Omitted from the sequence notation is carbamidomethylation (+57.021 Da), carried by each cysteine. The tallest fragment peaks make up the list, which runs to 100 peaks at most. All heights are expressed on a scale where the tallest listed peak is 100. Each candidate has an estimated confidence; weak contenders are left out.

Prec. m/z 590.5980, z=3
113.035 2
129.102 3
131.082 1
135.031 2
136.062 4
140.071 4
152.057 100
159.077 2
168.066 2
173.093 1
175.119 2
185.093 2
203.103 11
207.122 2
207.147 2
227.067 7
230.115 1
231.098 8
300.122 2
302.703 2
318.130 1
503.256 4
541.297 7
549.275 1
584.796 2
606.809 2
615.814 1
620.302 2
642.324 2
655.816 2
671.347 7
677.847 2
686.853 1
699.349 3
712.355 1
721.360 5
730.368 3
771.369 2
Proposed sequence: TESAAASGRTS(+79.97)PAPSSGR - fair; else TESAAAS(+79.97)GRTSPAPSSGR - speculative; else TESAAASGRT(+79.97)SPAPSSGR - speculative
Protein: Elongation factor 1-alpha (NCU04790, V5IKU8) | Location: 240-257 | Measured neutral mass: 1768.772 Da
Matched peaks (first sequence):
175.119 y(1)
503.256 y(5)
671.347 y(7)
231.098 b(2)
318.130 b(3)
606.809 y(13)-H3PO4^2
642.324 y(14)-H3PO4^2
677.847 y(15)-H3PO4^2
721.360 y(16)-H3PO4^2
300.122 b(3)-H2O
203.103 a(2)
230.115 int SAA

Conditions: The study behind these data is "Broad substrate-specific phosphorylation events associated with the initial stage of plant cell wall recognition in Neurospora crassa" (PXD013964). Species: Neurospora crassa. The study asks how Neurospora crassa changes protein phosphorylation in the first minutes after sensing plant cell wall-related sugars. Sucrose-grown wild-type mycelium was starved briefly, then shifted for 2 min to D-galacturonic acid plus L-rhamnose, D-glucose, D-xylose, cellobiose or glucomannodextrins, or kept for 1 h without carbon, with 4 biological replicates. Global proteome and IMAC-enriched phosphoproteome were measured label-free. Sample details: strain: FGSC 2489; genotype: wild type; medium: Vogel's salts, pre-grown on 2% sucrose; treatment: D-galacturonic acid + L-rhamnose; dose: 1 mM each; time: 2 minute; extract: IMAC phosphopeptide enrichment. The protease here was trypsin. Mass spectrometer used: Q Exactive.